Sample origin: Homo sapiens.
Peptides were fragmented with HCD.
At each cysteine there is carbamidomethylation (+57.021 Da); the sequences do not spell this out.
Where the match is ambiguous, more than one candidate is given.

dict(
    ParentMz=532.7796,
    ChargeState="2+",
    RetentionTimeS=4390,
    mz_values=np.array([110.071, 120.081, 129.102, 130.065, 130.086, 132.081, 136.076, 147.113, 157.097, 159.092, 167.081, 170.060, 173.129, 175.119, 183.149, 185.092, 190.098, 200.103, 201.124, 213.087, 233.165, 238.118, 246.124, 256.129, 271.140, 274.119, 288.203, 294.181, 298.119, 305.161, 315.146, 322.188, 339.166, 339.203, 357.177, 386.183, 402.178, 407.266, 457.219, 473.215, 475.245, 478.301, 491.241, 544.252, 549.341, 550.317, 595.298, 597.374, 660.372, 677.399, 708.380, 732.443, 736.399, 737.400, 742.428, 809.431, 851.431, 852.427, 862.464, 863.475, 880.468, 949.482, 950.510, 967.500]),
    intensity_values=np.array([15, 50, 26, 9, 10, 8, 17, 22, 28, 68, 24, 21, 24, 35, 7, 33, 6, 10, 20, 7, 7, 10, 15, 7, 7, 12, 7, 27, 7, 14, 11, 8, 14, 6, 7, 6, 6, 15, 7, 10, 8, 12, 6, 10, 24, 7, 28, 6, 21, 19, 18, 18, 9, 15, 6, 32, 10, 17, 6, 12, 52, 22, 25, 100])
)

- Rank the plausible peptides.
  PSATISWFR
P(correct): 99%

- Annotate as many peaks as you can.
  175.119 -> y1 | 322.188 -> y2 | 595.298 -> y4 | 708.380 -> y5 | 809.431 -> y6 | 880.468 -> y7 | 967.500 -> y8 | 185.092 -> b2 | 256.129 -> b3 | 357.177 -> b4 | 305.161 -> y2-NH3 | 491.241 -> y3-NH3 | 862.464 -> y7-H2O | 949.482 -> y8-H2O | 475.245 -> y8-H2O²⁺ | 167.081 -> b2-H2O | 238.118 -> b3-H2O | 339.166 -> b4-H2O | 157.097 -> a2 | 173.129 -> internal-IS-CO | 201.124 -> internal-IS | 246.124 -> internal-SW-CO | 274.119 -> internal-SW | 120.081 -> F immonium | 159.092 -> W immonium